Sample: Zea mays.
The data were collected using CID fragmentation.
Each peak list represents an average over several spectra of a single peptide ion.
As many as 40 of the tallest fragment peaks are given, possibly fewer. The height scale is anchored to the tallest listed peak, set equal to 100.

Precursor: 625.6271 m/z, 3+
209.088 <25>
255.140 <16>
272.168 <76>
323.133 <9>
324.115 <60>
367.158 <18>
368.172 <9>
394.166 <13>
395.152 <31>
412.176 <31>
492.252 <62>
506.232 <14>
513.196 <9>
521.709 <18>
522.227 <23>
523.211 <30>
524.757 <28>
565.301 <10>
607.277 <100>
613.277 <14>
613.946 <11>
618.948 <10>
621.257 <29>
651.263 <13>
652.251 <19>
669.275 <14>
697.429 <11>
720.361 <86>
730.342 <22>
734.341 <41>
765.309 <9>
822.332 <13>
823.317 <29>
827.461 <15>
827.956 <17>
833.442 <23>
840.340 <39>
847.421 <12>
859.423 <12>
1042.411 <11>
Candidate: QPDAQENGW[Oxidation]LLDGYPR [99%]
Matched intensity: 71%
Protein: Adenylate kinase, chloroplastic (ADK1, P43188)
Position in protein: 79-94
Species: Zea mays
Stretches of unproven order: Q1-A4, Q5-E6, N7-G8, G13-Y14, P15-R16
Peak labels:
* 607.277 = y5+
* 720.361 = y6+
* 272.168 = y2+
* 492.252 = y4+
* 324.115 = b3-NH3+
* 840.340 = b8+
* 395.152 = b4-NH3+
* 412.176 = b4+
* 523.211 = b5-NH3+
* 823.317 = b8-NH3+
* 209.088 = b2-NH3+
* 522.227 = b5-H2O+
* 833.442 = y7+
* 652.251 = b6-NH3+
* 255.140 = y2-NH3+
* 669.275 = b6+
* 394.166 = b4-H2O+
* 651.263 = b6-H2O+
* 822.332 = b8-H2O+
* 1042.411 = b9+
* 323.133 = b3-H2O+
* 765.309 = b7-H2O+